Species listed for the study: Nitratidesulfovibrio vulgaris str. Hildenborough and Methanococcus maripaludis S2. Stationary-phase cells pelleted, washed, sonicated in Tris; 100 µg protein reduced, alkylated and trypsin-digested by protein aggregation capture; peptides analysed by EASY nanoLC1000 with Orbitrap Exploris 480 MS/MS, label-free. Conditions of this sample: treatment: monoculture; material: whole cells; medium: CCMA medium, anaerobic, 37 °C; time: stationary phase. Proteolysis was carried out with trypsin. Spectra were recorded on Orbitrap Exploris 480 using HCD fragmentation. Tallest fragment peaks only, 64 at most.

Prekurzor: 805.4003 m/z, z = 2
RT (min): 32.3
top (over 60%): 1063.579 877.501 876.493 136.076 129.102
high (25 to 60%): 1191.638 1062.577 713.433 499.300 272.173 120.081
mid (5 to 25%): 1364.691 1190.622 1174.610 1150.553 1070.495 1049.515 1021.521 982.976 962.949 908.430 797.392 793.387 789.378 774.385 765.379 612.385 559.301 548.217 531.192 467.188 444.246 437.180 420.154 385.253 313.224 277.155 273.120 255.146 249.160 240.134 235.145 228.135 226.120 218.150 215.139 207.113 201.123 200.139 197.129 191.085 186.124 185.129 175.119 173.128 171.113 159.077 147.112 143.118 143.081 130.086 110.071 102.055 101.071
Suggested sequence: TGNM[Oxidation]QWYTINLPR - 50%; alternatively TGNM[Oxidation]QWYTLNLPR - 50%
Matched peaks for the leading candidate: imm Q = 101.071, imm Y = 136.076, b(2) = 159.077, y(1) = 175.119, y(2)-NH3 = 255.146, y(2) = 272.173, b(3) = 273.120, y(3) = 385.253, b(4) = 420.154, y(4) = 499.300, b(5)-NH3 = 531.192, b(5) = 548.217, y(5) = 612.385, y(6) = 713.433, y(7) = 876.493, y(7) iso1 = 877.501, y(8) = 1062.577